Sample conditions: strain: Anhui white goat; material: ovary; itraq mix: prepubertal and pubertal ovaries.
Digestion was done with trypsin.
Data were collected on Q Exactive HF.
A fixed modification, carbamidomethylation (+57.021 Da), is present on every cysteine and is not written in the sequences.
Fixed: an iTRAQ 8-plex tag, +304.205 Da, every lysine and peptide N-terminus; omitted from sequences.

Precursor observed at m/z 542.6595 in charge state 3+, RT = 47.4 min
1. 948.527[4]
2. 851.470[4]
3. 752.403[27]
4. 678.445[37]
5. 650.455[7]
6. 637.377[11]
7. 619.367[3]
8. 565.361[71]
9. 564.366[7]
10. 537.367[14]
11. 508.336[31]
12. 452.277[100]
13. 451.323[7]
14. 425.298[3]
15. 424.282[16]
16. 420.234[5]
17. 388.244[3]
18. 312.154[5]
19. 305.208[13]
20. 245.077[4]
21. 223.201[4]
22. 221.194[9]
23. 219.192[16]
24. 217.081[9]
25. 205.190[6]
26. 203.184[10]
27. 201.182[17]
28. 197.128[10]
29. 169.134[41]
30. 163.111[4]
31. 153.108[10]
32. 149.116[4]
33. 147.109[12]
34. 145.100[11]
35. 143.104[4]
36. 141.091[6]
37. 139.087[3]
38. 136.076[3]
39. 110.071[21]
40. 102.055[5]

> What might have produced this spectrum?
- FILPVN(+0.98)EGK, confident, 99%

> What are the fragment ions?
102.055	imm E
169.134	int PV-CO
197.128	int PV
217.081	int N(+0.98)E-CO
245.077	int N(+0.98)E
305.208	tag ion
312.154	int PVN(+0.98)
424.282	a1+
452.277	b1+
508.336	y2+
537.367	a2+
565.361	b2+
619.367	y3-H2O+
637.377	y3+
650.455	a3+
678.445	b3+
752.403	y4+
851.470	y5+
948.527	y6+

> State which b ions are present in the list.
b1, b2 and b3.

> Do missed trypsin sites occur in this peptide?
The peptide contains none.

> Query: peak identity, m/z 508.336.
You are looking at y2+ at m/z 508.336, which corresponds to the last 2 residues (GK), charge 1+.